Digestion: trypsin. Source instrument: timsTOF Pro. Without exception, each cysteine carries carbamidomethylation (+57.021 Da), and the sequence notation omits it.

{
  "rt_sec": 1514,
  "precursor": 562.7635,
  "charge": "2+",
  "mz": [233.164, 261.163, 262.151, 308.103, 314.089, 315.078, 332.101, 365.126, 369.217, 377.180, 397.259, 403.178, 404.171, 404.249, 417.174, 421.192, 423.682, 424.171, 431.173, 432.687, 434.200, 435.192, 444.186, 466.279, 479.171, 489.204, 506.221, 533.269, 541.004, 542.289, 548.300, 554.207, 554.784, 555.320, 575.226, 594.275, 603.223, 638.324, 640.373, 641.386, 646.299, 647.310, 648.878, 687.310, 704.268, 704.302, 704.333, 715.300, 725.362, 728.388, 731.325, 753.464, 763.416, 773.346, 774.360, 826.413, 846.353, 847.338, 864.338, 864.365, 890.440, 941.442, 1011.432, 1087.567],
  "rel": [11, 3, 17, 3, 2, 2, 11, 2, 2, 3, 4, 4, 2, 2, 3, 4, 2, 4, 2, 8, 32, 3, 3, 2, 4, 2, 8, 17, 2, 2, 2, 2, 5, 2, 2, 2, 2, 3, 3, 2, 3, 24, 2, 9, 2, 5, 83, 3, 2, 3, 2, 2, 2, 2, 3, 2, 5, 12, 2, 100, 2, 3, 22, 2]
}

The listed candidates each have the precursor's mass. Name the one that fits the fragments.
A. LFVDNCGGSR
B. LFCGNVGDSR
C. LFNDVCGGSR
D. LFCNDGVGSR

It is B, LFCGNVGDSR. Matched b and y ions by option: 6 for A, 12 for B, 6 for C and 8 for D.

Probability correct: 0.99
Peak annotations: [(262.151, "y2"), (377.180, "y3"), (434.200, "y4"), (533.269, "y5"), (647.310, "y6"), (704.333, "y7"), (864.365, "y8"), (432.687, "y8^2+"), (1011.432, "y9"), (506.221, "y9^2+"), (261.163, "b2"), (421.192, "b3"), (417.174, "y4-17"), (687.310, "y7-17"), (847.338, "y8-17"), (423.682, "y8-18^2+"), (424.171, "y8-17^2+"), (403.178, "b3-18"), (575.226, "b5-17"), (731.325, "b7-17"), (846.353, "b8-17"), (233.164, "a2"), (332.101, "internal-CGN"), (365.126, "internal-FCG"), (431.173, "internal-CGNV"), (479.171, "internal-FCGN")]